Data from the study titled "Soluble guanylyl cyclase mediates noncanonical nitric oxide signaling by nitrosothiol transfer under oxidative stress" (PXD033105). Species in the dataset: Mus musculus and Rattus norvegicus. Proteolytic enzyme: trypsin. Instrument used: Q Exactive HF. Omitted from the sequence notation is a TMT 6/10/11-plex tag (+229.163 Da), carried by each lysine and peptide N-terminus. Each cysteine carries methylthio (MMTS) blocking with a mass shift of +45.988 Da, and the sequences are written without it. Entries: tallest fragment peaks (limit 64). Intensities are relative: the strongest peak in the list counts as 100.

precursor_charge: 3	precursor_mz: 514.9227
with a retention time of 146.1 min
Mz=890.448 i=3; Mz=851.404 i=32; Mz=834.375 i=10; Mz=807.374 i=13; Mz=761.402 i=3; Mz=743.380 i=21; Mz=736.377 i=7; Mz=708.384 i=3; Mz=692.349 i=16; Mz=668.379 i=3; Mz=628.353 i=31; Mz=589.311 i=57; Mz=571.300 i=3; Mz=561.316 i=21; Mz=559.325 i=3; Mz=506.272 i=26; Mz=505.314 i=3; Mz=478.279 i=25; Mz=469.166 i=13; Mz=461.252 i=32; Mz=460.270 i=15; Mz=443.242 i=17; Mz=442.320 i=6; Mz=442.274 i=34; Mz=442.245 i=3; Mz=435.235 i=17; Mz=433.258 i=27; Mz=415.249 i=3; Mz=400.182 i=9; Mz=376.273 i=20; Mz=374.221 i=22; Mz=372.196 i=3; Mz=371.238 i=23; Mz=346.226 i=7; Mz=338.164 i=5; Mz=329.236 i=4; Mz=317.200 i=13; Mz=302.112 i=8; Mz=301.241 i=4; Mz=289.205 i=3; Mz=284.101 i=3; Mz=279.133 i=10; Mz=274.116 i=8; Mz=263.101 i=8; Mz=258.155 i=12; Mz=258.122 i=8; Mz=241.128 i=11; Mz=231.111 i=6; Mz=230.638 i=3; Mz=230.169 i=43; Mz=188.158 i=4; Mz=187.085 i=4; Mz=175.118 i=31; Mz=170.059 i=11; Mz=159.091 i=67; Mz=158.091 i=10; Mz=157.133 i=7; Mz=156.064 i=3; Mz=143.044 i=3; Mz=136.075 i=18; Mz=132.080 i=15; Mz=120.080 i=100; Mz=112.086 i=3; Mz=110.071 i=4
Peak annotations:
y1	175.118
y3	435.235
y4	506.272
y5	692.349
y6	807.374
b1	317.200
b2	374.221
b3	461.252
b4	589.311
b5	736.377
b6	851.404
y1-NH3	158.091
y2-CH4SO	258.155
y3-CH4SO	371.238
y4-CH4SO	442.274
y5-CH4SO	628.353
y5-NH3(2+)	338.164
y6-CH4SO	743.380
y7-CH4SO	890.448
b3-H2O	443.242
b4-H2O	571.300
b6-NH3	834.375
a1	289.205
a2	346.226
a3	433.258
a4	561.316
a5	708.384
internal WA	258.122
internal FD	263.101
internal DW-CO	274.116
internal DW	302.112
imm R-NH3	112.086
imm F	120.080
imm W	159.091
cleaved tag	230.169
Candidate peptides:
- SGSQFDWALM(ox)R, probability 0.99
Mods: oxidation on M10
Molecular formula: C65[13C]4H104N17[15N]O20S
Mass error: -2.4 ppm
Source protein: Leucine-rich PPR motif-containing protein, mitochondrial (Lrpprc, Q5SGE0)
Measured neutral mass: 1541.746 Da
Order not shown by the fragments: L9-M10